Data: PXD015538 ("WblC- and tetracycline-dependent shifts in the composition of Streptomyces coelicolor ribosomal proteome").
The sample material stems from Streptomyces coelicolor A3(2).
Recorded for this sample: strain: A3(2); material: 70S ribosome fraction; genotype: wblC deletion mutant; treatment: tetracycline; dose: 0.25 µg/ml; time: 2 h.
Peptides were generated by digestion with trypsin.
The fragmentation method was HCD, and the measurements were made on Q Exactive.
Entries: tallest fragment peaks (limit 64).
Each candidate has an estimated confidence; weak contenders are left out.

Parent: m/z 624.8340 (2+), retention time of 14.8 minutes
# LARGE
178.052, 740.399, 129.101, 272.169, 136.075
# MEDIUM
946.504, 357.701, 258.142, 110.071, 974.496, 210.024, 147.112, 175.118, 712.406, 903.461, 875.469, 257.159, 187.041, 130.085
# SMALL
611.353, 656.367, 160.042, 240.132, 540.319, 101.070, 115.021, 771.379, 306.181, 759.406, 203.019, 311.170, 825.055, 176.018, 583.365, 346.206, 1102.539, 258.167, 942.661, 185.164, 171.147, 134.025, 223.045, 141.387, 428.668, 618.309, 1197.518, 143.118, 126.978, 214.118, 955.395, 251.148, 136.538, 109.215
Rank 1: RAGIAAAEYAQK (prob. 99%)
Modified residues: none
Elemental formula: C54H89N17O17
Mass error: -7.0 ppm
Matched intensity: 51%
Organism: Streptomyces coelicolor
Order not fixed by the main ion series: R1-A6
Fragment annotation:
ion	m/z
b8	740.399
y1-H2O	129.101
Imm-Y	136.075
a10	946.504
y2-NH3	258.142
b10	974.496
y1	147.112
a8	712.406
b9	903.461
a9	875.469
y2-H2O	257.159
y1-NH3	130.085
b7	611.353
b6	540.319
Imm-Q	101.070
b7++	306.181
a7	583.365
y3	346.206
int AAA	214.118